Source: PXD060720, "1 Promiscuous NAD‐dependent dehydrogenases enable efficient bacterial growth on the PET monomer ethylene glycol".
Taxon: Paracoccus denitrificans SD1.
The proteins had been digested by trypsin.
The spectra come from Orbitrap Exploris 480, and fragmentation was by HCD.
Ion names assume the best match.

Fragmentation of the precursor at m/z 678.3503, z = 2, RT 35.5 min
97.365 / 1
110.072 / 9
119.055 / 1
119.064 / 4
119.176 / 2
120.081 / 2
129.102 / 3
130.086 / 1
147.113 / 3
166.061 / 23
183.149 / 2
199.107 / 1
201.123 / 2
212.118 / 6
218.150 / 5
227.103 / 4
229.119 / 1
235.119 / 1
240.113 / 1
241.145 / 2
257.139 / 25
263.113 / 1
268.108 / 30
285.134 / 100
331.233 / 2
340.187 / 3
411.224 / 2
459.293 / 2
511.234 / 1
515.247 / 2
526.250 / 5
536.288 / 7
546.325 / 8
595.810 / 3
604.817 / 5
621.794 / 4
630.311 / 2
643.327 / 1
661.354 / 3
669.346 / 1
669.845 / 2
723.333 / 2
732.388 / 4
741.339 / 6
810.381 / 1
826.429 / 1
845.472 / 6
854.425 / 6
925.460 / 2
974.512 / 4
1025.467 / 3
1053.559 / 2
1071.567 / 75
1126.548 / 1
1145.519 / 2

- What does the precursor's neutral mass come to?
  Subtract 1.00728 from the m/z and multiply the result by 2: 1354.686 Da.

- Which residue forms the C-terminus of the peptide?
  The residue is lysine (K).

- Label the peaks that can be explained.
  immonium H 110.072; immonium F 120.081; y1-H2O 129.102; y1-NH3 130.086; y1 147.113; int PE-CO 199.107; y2-NH3 201.123; y2 218.150; int PE 227.103; int HP 235.119; a2 257.139; b2 285.134; y3 331.233; int PEL 340.187; int PELA 411.224; y4 459.293; b4 511.234; int PELAD 526.250; y10++ 536.288; y5 546.325; y11-H2O++ 595.810; y11++ 604.817; y6 661.354; precursor-H2O++ 669.346; precursor-H2O++ 13C 669.845; y7 732.388; b7 810.381; y8 845.472; y9 974.512; b9 1025.467; y10-H2O 1053.559; y10 1071.567

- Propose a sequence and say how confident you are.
  FHPELADSQIAK
Confidence: very high